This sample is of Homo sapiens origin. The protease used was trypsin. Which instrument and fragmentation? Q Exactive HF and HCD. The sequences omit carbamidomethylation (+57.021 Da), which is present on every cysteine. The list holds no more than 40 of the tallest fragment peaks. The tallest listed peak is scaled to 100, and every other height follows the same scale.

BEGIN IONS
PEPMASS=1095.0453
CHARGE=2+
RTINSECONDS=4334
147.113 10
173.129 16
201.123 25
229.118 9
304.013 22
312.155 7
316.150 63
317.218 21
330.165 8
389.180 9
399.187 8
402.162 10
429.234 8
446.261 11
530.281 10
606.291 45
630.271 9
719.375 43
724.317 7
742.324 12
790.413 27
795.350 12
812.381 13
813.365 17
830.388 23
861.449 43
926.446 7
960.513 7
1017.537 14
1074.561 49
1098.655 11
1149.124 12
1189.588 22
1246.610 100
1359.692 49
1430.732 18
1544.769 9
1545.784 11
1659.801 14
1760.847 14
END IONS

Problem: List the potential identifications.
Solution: SLDLTDNALGDGGVAALCEGLK - confident

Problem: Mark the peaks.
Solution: [(147.113, "y1"), (173.129, "a2"), (201.123, "b2"), (229.118, "internal LD"), (312.155, "internal DLT-H2O"), (316.150, "b3"), (317.218, "y3"), (330.165, "internal DLT"), (402.162, "internal TDNA"), (429.234, "b4"), (446.261, "y4"), (530.281, "b5"), (606.291, "y5"), (719.375, "y6"), (742.324, "b7-NH3"), (790.413, "y7"), (812.381, "b8-H2O"), (813.365, "b8-NH3"), (830.388, "b8"), (861.449, "y8"), (926.446, "b9-NH3"), (960.513, "y9"), (1017.537, "y10"), (1074.561, "y11"), (1189.588, "y12"), (1246.610, "y13"), (1359.692, "y14"), (1430.732, "y15"), (1544.769, "y16"), (1545.784, "y16 13C"), (1659.801, "y17"), (1760.847, "y18")]

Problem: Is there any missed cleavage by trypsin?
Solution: Count: 0.

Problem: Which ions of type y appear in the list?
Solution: y1, y3, y4, y5, y6, y7, y8, y9, y10, y11, y12, y13, y14, y15, y16, y17 and y18.